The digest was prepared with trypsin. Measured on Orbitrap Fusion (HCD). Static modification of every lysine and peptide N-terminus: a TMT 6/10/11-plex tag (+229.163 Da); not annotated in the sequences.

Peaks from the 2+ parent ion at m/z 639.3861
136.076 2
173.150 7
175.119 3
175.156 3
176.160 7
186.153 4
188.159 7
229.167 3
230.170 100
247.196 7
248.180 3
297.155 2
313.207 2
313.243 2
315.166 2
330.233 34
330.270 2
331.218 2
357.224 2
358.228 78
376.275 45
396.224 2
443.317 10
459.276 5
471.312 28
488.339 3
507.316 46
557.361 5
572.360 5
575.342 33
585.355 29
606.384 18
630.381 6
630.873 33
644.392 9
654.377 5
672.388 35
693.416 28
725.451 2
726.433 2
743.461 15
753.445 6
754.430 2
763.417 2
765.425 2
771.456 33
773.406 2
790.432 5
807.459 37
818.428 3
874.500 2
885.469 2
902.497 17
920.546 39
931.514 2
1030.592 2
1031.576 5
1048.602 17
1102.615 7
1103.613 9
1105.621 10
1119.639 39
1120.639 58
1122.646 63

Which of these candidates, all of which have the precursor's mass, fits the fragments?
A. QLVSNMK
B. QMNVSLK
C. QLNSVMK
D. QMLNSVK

Candidate C: QLNSVMK.

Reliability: high, 99%
Interpreted peaks: 376.28 (y1), 507.32 (y2), 606.38 (y3), 693.42 (y4), 807.46 (y5), 920.55 (y6), 358.23 (b1), 471.31 (b2), 585.36 (b3), 672.39 (b4), 771.46 (b5), 902.50 (b6), 790.43 (y5-NH3), 654.38 (b4-H2O), 753.45 (b5-H2O), 754.43 (b5-NH3), 885.47 (b6-NH3), 330.23 (a1), 443.32 (a2), 557.36 (a3), 644.39 (a4), 743.46 (a5), 874.50 (a6), 630.38 (p-H2O^2+), 630.87 (p-NH3^2+), 297.16 (LNS-H2O internal), 315.17 (LNS internal), 230.17 (whole tag)